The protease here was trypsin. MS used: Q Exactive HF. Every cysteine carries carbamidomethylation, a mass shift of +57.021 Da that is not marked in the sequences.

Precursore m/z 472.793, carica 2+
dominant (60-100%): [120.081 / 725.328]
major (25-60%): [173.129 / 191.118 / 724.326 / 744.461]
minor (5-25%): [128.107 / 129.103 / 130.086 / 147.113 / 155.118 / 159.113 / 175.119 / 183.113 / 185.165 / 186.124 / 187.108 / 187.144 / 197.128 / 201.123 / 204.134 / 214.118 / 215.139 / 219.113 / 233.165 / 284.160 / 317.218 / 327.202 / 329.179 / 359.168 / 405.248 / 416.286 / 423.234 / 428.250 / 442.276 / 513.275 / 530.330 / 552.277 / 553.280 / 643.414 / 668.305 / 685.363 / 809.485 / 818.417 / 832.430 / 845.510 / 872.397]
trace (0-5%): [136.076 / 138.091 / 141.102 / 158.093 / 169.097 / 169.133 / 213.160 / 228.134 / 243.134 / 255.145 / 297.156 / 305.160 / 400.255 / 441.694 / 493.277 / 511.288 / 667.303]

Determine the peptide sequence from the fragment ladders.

Precursor record: m/z 472.793 | charge 2+ | neutral mass 943.571 Da.

From the C-terminus, the y series, with water plus one proton (19.018) as its origin:
y1 147.113: +128.095 = K
y2 204.134: +57.021 = G
y3 317.218: +113.084 = L/I
y4 416.286: +99.068 = V
y5 530.330: +114.044 = N
y6 643.414: +113.084 = L/I
y7 744.461: +101.047 = T
y8 845.510: +101.049 = T
Final y -> MH+: 99.07 = V

The peptide matched here is VTTLNVLGK; its mass is calculated as 943.570 Da. These steps cannot tell L from I.

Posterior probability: 0.99
Matched peaks: y1 (147.113) | y2 (204.134) | y3 (317.218) | y4 (416.286) | y5 (530.330) | y6 (643.414) | y7 (744.461) | y8 (845.510) | b2 (201.123) | y1-H2O (129.103) | y1-NH3 (130.086) | y2-H2O (186.124) | y2-NH3 (187.108) | b2-H2O (183.113) | b3-H2O (284.160) | b5-H2O (511.288) | a2 (173.129) | internal LNV (327.202) | internal TLNV (428.250)